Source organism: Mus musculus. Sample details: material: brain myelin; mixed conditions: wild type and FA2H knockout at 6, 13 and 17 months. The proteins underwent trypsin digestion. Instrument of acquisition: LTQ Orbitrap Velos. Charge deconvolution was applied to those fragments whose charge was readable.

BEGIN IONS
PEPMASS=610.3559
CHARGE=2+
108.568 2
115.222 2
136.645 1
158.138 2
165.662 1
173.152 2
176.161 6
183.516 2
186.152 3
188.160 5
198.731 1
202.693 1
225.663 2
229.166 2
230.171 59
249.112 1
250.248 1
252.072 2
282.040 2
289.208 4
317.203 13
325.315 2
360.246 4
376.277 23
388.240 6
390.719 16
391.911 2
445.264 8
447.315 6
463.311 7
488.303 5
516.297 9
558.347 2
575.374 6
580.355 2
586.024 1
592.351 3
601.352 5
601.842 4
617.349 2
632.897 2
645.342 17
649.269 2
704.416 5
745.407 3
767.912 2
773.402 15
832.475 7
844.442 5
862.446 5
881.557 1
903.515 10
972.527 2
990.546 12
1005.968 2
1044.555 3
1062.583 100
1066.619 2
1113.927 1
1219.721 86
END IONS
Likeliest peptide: (+229.16)-SAGAEQAK(+229.16)
Estimated confidence: 99%
PTMs: a TMT 6/10/11-plex tag on the N-terminus and a TMT 6/10/11-plex tag on K8; Precursor error: -0.1 ppm; Matched intensity: 43%; Bonds covered: 7 of 7; Source protein: Periaxin (Prx, O55103); Protein positions: 738-745; Organism: Mus musculus; Residues whose order the peaks leave open: none
Peaks accounted for:
230.171 cleaved tag
289.208 a1+
317.203 b1+
360.246 a2+
376.277 y1+
388.240 b2+
445.264 b3+
447.315 y2+
488.303 a4+
516.297 b4+
558.347 y3-NH3+
575.374 y3+
601.352 prec-H2O++
601.842 prec-NH3++
617.349 a5+
645.342 b5+
704.416 y4+
745.407 a6+
773.402 b6+
832.475 y6+
844.442 b7+
903.515 y7+